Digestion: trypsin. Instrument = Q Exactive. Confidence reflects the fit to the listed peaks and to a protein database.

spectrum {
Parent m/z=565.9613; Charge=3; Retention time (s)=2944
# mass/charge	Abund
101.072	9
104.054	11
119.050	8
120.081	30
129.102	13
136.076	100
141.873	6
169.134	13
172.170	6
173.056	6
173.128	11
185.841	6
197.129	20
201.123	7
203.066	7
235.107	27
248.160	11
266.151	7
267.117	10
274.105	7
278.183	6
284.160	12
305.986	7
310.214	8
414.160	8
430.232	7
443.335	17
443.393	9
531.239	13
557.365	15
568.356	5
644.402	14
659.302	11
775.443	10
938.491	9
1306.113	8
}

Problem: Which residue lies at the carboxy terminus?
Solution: Lysine (K).

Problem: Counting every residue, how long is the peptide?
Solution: Its length is 16 residues.

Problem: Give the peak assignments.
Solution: 248.160 (y2 +TK) | 557.365 (y5 +PVL) | 644.402 (y6 +S) | 775.443 (y7 +M) | 938.491 (y8 +Y) | 201.123 (b2 +VT) | 531.239 (b6) | 659.302 (b7 +Q) | 129.102 (y1-H2O) | 173.128 (a2) | 169.134 (internal PV-CO) | 173.056 (internal GD) | 197.129 (internal PV) | 203.066 (internal DS) | 266.151 (internal SPV-H2O) | 274.105 (internal TGD) | 284.160 (internal SPV) | 310.214 (internal PVL) | 101.072 (imm. Q) | 104.054 (imm. M) | 136.076 (imm. Y)

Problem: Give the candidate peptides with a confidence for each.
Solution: VTGDSAQVYMSPVLTK, probability 0.99

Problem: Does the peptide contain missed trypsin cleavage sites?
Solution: Zero missed sites.

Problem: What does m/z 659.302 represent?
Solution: For m/z 659.302, the assignment is b7: the first 7 residues (VTGDSAQ), charge 1+.